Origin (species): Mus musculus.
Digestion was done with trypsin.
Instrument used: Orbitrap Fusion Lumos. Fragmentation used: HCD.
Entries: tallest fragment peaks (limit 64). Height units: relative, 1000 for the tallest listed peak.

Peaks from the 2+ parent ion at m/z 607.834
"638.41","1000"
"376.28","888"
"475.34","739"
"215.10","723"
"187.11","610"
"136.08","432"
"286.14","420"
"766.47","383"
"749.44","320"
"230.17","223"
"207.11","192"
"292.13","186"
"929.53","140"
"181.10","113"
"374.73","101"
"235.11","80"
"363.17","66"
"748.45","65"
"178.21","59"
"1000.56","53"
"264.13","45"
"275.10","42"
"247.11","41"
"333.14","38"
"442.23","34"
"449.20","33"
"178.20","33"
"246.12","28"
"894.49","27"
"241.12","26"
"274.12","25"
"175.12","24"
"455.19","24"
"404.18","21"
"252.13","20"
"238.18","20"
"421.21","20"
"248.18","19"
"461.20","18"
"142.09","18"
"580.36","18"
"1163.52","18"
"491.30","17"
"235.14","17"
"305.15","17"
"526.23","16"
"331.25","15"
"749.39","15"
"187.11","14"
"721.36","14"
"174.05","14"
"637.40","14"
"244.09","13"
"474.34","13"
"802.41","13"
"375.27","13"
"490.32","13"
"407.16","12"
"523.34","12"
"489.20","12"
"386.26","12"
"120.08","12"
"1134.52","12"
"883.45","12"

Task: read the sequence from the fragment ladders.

The 2+ precursor at m/z 607.834 corresponds to a neutral mass of 1213.653 Da.

Series: y; read from: C-terminus; start: water plus a proton (19.018):
y1 376.28: +357.26 = K(+229.16)
y2 475.34: +99.06 = V
y3 638.41: +163.07 = Y
y4 766.47: +128.06 = Q
y5 929.53: +163.06 = Y
y6 1000.56: +71.03 = A
Subtracting the last y ion from MH+: 214.10 = maybe D + V; order not shown

b series | from N-terminus | start H+ (1.007):
b2 215.10: +214.09 = maybe D + V; order not shown
b3 286.14: +71.04 = A
b4 449.20: +163.06 = Y

What the steps support is (214.09 Da)AYQYVK(tmt); they leave the rest open.

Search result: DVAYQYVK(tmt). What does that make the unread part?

Gap 214.09 -> DV (214.095)
The peptide's calculated mass is 1213.655 Da.

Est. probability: 99%
Fragment matches: 638.41 [y_3] | 376.28 [y_1] | 475.34 [y_2] | 215.10 [b_2] | 187.11 [a_2] | 136.08 [immonium Y] | 286.14 [b_3] | 766.47 [y_4] | 749.44 [y_4-NH3] | 230.17 [whole tag] | 207.11 [int. AY-CO] | 292.13 [int. YQ] | 929.53 [y_5] | 235.11 [int. AY] | 363.17 [int. AYQ] | 748.45 [y_4-H2O] | 1000.56 [y_6] | 264.13 [int. YQ-CO] | 449.20 [b_4] | 455.19 [int. YQY] | 421.21 [a_4] | 526.23 [int. AYQY]